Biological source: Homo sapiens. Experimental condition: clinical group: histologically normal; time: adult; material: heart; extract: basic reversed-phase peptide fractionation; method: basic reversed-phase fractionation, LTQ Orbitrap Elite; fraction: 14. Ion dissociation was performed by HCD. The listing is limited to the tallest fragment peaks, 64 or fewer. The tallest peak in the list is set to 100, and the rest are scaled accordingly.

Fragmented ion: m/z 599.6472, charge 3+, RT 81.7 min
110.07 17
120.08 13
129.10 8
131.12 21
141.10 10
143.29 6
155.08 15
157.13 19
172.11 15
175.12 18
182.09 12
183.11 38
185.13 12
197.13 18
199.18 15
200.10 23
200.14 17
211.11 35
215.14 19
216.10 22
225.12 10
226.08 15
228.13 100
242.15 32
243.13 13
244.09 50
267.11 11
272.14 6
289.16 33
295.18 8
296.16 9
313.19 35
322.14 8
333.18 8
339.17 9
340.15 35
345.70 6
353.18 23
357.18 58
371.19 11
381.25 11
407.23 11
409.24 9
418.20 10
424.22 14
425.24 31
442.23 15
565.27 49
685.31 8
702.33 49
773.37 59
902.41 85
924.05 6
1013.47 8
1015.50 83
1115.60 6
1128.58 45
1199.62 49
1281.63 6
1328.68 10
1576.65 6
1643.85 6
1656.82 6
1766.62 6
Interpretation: LNELQALIEAHFENR - 99%
Modified residues: none
Error: -1.1 ppm
Share of listed intensity explained: 77%
Cleavages seen: 12 of 14
Fragment assignments:
- 228.13: b2
- 902.41: y7
- 1015.50: y8
- 773.37: y6
- 357.18: b3
- 244.09: internal-NE
- 1199.62: y10
- 565.27: y4
- 702.33: y5
- 1128.58: y9
- 340.15: b3-NH3
- 313.19: internal-LQA
- 211.11: b2-NH3
- 289.16: y2
- 242.15: internal-LQ
- 200.10: internal-QA
- 353.18: internal-ELQ-H2O
- 216.10: internal-NE-CO
- 157.13: internal-AL-CO
- 215.14: internal-EL-CO
- 175.12: y1
- 110.07: imm H
- 200.14: a2
- 226.08: internal-NE-H2O
- 442.23: internal-ELQA
- 172.11: internal-QA-CO
- 120.08: imm F
- 243.13: internal-EL
- 185.13: internal-AL
- 371.19: internal-ELQ
- 418.20: y3
- 225.12: internal-EL-H2O
- 339.17: b3-H2O
- 685.31: y5-NH3
- 272.14: y2-NH3